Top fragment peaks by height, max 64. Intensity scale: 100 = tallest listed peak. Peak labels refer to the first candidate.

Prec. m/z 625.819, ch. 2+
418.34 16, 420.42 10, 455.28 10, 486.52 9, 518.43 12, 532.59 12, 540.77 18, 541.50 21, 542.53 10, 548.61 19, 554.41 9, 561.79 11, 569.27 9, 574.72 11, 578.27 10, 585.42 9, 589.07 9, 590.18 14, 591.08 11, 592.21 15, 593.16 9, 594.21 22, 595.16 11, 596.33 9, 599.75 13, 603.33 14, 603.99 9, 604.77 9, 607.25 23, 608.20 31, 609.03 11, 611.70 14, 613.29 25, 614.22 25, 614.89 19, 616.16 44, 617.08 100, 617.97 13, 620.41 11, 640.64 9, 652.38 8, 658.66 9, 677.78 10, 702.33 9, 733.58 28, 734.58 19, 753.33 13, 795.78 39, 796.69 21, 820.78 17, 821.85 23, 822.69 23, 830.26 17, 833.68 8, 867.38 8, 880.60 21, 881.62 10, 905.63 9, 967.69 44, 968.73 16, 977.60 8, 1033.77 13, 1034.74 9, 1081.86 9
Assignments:
ion	m/z
precursor-H2O²⁺	617.08
y9	967.69
y7	733.58
y8	880.60
y9 isotope	968.73
y4	418.34
b10	1033.77
b5	518.43
y6	620.41
y8 isotope	881.62
b10 isotope	1034.74
b8	833.68
Candidates, best first:
  IGLSM[+15.9949]ISDAEAK - 99%
Mods: oxidation on M5 | Matched intensity: 27% | Cleavages seen: 6 of 11 | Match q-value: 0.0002 | Order not shown by the fragments: I1-L3, S7-D8, A9-E10, A11-K12

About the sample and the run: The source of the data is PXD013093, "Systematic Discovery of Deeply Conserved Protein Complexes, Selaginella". Species: Selaginella moellendorffii. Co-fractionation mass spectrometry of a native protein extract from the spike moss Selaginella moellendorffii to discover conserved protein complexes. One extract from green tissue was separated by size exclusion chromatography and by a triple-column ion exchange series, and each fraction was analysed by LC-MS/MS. Recorded for this sample: run type: fraction series; material: green tissue; extract: native protein extract, size exclusion chromatography; fraction: SEC fraction 12. The protein sample was treated with trypsin for digestion. Acquisition was done on Orbitrap Fusion Lumos. Fragment masses are of low resolution, good to about 0.5 m/z.